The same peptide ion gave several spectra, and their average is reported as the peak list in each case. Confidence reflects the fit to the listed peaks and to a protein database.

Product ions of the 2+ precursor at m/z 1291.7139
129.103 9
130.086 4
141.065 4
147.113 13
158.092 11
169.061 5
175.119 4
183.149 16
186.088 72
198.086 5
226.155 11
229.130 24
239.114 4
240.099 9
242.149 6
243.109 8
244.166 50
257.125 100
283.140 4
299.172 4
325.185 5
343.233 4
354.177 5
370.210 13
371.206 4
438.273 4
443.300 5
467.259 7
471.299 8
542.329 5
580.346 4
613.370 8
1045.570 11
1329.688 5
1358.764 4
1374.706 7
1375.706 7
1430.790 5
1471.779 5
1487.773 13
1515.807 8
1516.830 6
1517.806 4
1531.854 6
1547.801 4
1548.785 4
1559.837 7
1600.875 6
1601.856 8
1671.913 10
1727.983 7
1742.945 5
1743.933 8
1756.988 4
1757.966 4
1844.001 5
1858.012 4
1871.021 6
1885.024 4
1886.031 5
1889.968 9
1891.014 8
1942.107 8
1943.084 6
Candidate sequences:
- NAALPILFAALLAEEPVEIQNVPK plus a sodium ion in place of a proton (+21.982 Da), site not determined, probability 0.99
Peak annotations: 257.125 = b3+ | 186.088 = b2+ | 244.166 = y2+ | 229.130 = a3+ | 370.210 = b4+ | 1487.773 = y13+ | 147.113 = y1+ | 158.092 = a2+ | 226.155 = y2-H2O+ | 1671.913 = y15+ | 240.099 = b3-NH3+ | 129.103 = y1-H2O+ | 1889.968 = y17+ | 471.299 = internal PILF | 243.109 = internal QN | 1743.933 = y16+ isotope | 1601.856 = y14+ isotope | 613.370 = internal PILFAA | 1559.837 = b15+ | 467.259 = b5+ | 1375.706 = y12+ isotope | 1374.706 = y12+ | 1531.854 = a15+ | 1600.875 = y14+ | 242.149 = internal IQ | 1886.031 = b18+ isotope | 169.061 = b2-NH3+ | 1742.945 = y16+ | 542.329 = internal PILFA | 1430.790 = b14+ | 343.233 = y3+ | 580.346 = b6+ | 371.206 = b4+ isotope | 130.086 = y1-NH3+ | 1885.024 = b18+ | 239.114 = b3-H2O+

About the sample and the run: The sample derives from Escherichia coli. Fragmented by HCD.